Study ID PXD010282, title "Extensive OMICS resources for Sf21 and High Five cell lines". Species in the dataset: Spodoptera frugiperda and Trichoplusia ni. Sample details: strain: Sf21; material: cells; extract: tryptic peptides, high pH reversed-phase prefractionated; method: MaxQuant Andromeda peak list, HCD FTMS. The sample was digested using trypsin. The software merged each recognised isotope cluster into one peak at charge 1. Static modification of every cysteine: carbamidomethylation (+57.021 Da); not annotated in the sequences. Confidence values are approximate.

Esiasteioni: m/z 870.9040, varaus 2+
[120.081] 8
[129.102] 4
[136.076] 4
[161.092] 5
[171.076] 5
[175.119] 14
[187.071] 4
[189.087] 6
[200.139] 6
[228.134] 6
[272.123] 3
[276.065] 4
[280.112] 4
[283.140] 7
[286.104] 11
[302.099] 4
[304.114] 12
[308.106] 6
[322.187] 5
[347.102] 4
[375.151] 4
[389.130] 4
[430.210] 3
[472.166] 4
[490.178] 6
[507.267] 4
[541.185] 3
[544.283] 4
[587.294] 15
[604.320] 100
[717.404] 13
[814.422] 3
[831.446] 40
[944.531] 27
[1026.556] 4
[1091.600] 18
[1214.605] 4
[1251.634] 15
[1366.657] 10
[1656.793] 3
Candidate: TSDADCFINIPGQFR (confidence 0.99)
Modifications: only the fixed ones
Intensity explained: 93%
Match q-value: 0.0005
Stretches of unproven order: T1-S2, G12-Q13
What each peak is:
175.119 y1+ +R
322.187 y2+ +F
507.267 y4+ +GQ
604.320 y5+ +P
717.404 y6+ +I
831.446 y7+ +N
944.531 y8+ +I
1091.600 y9+ +F
1251.634 y10+ +C
1366.657 y11+ +D
189.087 b2+ +TS
304.114 b3+ +D
375.151 b4+ +A
490.178 b5+ +D
587.294 y5-NH3+
814.422 y7-NH3+
171.076 b2-H2O+
286.104 b3-H2O+
472.166 b5-H2O+
161.092 a2+
187.071 int(DA)
200.139 int(IN-CO)
228.134 int(IN)
276.065 int(DC)
280.112 int(CF-CO)
283.140 int(PGQ)
302.099 int(DAD)
308.106 int(CF)
347.102 int(ADC)
389.130 int(SDAD)
430.210 int(PGQF)
120.081 immonium F